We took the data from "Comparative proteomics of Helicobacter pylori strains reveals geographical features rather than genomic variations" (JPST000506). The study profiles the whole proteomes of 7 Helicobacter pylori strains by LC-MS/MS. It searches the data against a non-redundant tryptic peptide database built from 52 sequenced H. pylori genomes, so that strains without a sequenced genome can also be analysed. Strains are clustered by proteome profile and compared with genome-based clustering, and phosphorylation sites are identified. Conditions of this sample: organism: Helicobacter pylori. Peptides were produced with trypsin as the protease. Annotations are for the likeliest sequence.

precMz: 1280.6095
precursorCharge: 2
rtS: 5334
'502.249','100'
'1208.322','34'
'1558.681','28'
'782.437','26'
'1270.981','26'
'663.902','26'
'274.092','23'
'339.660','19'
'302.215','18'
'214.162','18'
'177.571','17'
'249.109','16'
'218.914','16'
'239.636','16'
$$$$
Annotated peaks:
y4	502.249
y13	1558.681
Proposed sequence: SATESIAQTLGC(+57.02)EYYASLLPEEK - 60%; or anything else - 40%
Observed mass: 2559.204 Da